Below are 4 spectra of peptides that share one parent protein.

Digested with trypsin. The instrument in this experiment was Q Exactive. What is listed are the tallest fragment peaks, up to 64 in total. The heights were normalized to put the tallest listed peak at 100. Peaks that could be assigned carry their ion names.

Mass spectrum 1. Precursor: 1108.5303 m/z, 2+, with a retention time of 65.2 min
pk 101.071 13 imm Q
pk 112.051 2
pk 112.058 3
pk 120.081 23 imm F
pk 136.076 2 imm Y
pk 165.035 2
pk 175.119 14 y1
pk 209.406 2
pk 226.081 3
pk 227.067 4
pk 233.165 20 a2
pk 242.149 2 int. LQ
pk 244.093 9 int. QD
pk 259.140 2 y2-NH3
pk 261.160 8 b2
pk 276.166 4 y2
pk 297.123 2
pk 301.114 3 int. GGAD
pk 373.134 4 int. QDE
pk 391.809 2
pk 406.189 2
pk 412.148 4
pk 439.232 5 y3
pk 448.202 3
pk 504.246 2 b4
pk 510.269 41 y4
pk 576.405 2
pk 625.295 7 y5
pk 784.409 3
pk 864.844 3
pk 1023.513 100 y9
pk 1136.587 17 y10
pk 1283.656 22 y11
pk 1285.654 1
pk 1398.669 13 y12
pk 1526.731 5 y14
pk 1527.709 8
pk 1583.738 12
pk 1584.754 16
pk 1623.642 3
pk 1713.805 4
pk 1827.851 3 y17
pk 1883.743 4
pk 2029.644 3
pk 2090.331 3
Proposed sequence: FLQDEGGADFLPSTIDAYTR (prob. 99%)

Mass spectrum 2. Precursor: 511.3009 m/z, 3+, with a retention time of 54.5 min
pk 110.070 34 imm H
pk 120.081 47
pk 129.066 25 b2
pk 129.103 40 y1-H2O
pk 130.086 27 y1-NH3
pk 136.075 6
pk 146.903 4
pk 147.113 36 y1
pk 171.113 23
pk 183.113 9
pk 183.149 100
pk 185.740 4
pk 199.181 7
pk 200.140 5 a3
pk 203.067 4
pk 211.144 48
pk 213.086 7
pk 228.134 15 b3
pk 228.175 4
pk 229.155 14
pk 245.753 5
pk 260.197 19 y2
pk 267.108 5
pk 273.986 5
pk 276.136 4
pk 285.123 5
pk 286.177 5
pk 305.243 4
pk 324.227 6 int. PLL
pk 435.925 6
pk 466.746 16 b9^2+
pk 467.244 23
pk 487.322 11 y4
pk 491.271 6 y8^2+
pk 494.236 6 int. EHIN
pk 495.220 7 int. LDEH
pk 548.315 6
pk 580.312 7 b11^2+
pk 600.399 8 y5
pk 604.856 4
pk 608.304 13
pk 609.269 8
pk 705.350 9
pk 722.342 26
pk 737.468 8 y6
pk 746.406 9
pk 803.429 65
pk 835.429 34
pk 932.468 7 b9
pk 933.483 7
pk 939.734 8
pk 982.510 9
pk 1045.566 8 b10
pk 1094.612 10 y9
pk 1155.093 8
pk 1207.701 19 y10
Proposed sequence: AGVPLLDEHINLLK (prob. 99%)

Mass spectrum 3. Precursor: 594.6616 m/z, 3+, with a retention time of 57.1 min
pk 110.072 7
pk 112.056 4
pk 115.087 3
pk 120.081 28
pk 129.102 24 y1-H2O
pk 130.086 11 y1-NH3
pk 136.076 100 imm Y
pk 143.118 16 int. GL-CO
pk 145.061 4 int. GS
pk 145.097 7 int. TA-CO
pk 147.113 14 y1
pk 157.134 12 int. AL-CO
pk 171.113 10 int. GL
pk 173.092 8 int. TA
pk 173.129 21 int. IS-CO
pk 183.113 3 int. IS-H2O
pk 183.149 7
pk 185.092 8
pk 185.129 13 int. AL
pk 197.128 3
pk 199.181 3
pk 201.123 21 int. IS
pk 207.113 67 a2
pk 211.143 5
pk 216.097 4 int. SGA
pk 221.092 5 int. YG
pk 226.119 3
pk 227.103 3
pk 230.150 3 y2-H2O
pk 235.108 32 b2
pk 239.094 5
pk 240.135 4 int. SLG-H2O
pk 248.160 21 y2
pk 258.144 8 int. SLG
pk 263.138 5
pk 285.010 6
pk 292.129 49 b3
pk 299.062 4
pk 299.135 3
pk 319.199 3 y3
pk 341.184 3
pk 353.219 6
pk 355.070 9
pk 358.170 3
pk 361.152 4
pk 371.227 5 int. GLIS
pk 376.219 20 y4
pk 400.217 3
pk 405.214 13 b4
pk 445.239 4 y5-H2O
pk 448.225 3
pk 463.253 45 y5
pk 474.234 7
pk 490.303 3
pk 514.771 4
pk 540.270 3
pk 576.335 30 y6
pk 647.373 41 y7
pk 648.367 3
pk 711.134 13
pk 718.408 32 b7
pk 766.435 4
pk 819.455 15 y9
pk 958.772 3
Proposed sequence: AYGLISLGSTTAALSGATK (prob. 99%)

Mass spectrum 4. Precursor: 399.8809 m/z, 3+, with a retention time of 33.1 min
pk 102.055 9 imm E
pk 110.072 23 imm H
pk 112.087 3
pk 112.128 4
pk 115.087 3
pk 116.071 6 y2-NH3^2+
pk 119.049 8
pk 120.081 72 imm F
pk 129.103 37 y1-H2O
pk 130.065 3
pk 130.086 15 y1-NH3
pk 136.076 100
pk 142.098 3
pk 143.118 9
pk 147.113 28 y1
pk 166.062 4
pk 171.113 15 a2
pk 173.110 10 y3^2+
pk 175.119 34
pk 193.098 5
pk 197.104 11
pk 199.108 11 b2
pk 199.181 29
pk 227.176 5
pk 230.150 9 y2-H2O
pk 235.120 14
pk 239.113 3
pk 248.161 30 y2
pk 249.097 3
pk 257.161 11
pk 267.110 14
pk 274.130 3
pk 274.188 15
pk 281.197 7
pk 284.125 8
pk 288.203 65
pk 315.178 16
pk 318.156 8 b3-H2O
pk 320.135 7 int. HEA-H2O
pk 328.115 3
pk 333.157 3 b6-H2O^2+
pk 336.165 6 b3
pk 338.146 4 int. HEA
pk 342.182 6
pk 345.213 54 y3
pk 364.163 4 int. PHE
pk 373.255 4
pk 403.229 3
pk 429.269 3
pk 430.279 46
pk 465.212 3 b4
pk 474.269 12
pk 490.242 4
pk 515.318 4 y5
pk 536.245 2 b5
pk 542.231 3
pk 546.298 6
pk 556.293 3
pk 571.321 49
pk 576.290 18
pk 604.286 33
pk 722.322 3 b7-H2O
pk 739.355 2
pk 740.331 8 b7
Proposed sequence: TPHEAFGIPTK (prob. 99%)
Likely also present: GRFEGGYGVVR (3+), giving y1 175.119, y2 274.188, y3 373.255, y4 430.279, b4 490.242, b6 604.286

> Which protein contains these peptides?
Glutamate mutase epsilon subunit (glmE, S6A3L8, Treponema pedis).

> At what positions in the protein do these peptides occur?
AGVPLLDEHINLLK (67-80), FLQDEGGADFLPSTIDAYTR (81-100), AYGLISLGSTTAALSGATK (304-322), TPHEAFGIPTK (327-337).

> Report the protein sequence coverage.
13% of the sequence (64 out of 485 residues).